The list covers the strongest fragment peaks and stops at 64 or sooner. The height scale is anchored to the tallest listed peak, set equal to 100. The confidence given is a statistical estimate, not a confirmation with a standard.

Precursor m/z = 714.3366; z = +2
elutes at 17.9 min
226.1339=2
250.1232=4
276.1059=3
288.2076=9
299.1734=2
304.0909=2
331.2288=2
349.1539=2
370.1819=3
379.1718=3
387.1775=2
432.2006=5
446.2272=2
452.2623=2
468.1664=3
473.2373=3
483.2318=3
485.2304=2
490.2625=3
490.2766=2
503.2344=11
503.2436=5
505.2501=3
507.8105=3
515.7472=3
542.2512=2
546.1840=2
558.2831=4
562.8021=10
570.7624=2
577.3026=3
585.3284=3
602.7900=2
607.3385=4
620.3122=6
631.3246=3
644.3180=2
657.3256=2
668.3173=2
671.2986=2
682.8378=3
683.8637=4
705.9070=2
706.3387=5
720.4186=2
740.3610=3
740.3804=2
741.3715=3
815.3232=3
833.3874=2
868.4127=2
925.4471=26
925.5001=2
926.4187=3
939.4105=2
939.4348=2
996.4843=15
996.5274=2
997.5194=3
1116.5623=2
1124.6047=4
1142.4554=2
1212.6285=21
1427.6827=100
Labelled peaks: 288.2076 y2 +LR, 490.2625 y4 +SD, 577.3026 y5 +S, 740.3610 y6 +Y, 868.4127 y7 +Q, 925.4471 y8 +G, 996.4843 y9 +A, 562.8021 y10++ +K, 620.3122 y11++ +D, 304.0909 b2 +[Carbamidomethyl]-MD, 432.2006 b3 +K, 503.2344 b4 +A, 473.2373 y4-NH3, 485.2304 b4-H2O, 542.2512 b5-H2O, 671.2986 b6-NH3, 276.1059 a2, 349.1539 GQY internal
Peptide: [Carbamidomethyl]-MDKAGQYSSDLR, probability 80%; else M[Carbamidomethyl]DKAGQYSSDLR, probability 10%
Protein match: Complement C3 (C3, Q2UVX4); Measured neutral mass: 1426.659 Da

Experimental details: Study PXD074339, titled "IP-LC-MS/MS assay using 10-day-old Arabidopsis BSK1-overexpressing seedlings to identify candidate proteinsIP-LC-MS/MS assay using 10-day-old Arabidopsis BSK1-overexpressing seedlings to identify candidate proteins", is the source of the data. The sample material stems from Arabidopsis thaliana. Sample details: material: seedlings; time: 10 days; extract: anti-GFP immunoprecipitation. Protein digestion was performed with trypsin. Instrument and fragmentation method: timsTOF Pro, CID.